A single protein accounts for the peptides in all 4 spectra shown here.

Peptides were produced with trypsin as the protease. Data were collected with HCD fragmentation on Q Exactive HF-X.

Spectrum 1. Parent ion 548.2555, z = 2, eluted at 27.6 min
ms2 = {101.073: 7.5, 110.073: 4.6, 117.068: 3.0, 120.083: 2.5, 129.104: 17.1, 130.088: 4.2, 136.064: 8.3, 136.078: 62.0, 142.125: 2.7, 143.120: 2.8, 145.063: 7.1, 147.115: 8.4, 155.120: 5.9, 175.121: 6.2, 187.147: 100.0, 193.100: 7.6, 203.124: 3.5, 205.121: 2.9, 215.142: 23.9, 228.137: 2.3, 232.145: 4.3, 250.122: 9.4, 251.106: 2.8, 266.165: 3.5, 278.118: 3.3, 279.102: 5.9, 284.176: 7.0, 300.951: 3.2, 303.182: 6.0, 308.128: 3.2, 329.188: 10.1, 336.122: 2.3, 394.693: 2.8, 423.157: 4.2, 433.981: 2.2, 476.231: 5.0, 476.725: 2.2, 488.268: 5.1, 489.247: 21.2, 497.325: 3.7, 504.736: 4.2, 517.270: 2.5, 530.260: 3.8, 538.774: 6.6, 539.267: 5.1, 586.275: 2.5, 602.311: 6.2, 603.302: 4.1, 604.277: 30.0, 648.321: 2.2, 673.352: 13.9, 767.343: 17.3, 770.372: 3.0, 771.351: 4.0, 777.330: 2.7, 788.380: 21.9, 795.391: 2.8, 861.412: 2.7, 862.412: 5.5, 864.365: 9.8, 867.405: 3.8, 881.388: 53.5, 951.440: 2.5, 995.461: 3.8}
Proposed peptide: SGYDANGFHK (confident)
Fragment matches: 147.115 y1 | 284.176 y2 | 488.268 y4 | 602.311 y5 | 673.352 y6 | 788.380 y7 | 394.693 y7^2 | 951.440 y8 | 476.231 y8^2 | 504.736 y9^2 | 145.063 b2 | 308.128 b3 | 423.157 b4 | 129.104 y1-18 | 130.088 y1-17 | 266.165 y2-18 | 770.372 y7-18 | 771.351 y7-17 | 117.068 a2 | 336.122 internal GYD | 110.073 imm H | 120.083 imm F | 136.078 imm Y

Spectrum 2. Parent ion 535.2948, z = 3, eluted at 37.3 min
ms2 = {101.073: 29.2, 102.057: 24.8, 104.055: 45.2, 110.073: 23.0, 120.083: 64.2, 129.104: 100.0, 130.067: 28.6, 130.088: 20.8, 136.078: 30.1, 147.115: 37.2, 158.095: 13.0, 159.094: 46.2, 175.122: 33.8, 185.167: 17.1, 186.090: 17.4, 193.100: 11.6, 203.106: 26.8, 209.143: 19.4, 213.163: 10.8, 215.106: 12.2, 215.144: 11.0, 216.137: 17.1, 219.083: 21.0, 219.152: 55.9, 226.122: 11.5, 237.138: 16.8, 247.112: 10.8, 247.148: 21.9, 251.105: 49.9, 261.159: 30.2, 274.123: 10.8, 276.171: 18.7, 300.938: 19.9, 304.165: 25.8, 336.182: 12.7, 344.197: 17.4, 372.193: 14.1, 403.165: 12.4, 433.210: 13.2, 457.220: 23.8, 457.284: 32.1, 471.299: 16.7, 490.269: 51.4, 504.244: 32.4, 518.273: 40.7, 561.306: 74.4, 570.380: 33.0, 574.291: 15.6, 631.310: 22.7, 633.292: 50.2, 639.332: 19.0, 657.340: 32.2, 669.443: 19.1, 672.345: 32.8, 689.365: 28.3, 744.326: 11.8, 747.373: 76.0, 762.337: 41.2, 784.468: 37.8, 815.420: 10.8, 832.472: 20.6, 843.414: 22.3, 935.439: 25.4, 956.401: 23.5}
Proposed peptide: SKQILVDMQATQNK (confident)
Fragment matches: 147.115 y1 | 261.159 y2 | 490.269 y4 | 561.306 y5 | 689.365 y6 | 935.439 y8 | 216.137 b2 | 344.197 b3 | 457.284 b4 | 669.443 b6 | 784.468 b7 | 129.104 y1-18 | 130.088 y1-17 | 372.193 y3-17 | 672.345 y6-17 | 336.182 y6-18^2 | 101.073 imm Q | 104.055 imm M

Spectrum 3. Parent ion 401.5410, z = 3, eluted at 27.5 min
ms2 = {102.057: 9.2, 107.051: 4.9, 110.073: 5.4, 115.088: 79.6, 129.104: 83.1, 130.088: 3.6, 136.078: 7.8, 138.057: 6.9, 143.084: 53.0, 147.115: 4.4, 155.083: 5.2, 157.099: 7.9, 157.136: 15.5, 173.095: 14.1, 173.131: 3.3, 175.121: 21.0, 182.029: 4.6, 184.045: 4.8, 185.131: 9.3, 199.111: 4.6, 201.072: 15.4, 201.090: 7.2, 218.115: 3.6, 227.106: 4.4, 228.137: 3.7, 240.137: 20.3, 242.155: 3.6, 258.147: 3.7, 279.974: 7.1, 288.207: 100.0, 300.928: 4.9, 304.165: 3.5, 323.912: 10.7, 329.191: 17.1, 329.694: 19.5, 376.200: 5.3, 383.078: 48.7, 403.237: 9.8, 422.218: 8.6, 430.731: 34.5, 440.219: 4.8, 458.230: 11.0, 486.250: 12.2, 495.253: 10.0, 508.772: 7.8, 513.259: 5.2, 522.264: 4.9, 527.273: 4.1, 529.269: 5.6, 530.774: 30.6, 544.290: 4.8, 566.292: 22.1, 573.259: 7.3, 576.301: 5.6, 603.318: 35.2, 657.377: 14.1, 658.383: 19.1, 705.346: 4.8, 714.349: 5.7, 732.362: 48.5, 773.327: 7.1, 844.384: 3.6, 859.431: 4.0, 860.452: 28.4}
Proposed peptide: AAAEKEAEDLR (probable)
Fragment matches: 175.121 y1 | 288.207 y2 | 403.237 y3 | 603.318 y5 | 732.362 y6 | 860.452 y7 | 430.731 y7^2 | 495.253 y8^2 | 530.774 y9^2 | 566.292 y10^2 | 143.084 b2 | 714.349 y6-18 | 422.218 y7-17^2 | 486.250 y8-18^2 | 522.264 y9-17^2 | 115.088 a2 | 173.095 internal AE-28 | 201.090 internal AE | 240.137 internal EK-18 | 258.147 internal EK | 458.230 internal AEKE | 102.057 imm E

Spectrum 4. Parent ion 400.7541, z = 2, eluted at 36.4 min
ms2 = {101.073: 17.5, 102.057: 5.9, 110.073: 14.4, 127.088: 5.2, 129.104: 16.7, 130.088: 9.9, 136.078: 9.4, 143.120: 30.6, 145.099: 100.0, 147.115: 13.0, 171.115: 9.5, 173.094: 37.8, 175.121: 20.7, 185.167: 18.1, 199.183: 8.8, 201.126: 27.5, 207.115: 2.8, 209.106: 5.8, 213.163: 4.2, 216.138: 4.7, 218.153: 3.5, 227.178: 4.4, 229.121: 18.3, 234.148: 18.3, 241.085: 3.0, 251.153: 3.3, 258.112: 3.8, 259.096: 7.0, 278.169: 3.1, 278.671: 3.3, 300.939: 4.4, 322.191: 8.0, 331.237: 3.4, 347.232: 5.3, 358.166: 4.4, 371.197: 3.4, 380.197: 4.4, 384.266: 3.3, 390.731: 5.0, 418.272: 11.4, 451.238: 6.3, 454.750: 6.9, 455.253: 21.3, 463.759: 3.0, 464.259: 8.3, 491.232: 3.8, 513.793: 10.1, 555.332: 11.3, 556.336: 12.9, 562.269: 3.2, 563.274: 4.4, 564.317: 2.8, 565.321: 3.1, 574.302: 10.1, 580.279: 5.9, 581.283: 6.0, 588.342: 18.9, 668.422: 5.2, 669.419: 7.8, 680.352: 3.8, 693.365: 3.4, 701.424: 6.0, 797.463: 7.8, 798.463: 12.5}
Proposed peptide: VLAADLAK (confident)
Fragment matches: 147.115 y1 | 218.153 y2 | 331.237 y3 | 588.342 y6 | 701.424 y7 | 213.163 b2 | 129.104 y1-18 | 130.088 y1-17 | 201.126 y2-17 | 185.167 a2
Likely co-fragmented peptide: TAVEELHAISK, 3+, precursor 399.89. Ions: 173.094 b2 | 234.148 y2 | 347.232 y3 | 418.272 y4 | 555.332 y5 | 668.422 y6 | 797.463 y7

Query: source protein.
Peptidoglycan DD-metalloendopeptidase family protein (RAK27_03145, A0AAW9JQR9, Carnobacterium maltaromaticum).

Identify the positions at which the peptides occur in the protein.
SKQILVDMQATQNK (69-82), VLAADLAK (177-184), AAAEKEAEDLR (222-232), SGYDANGFHK (306-315).

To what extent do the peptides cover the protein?
Sequence coverage: 43/422 residues, 10%.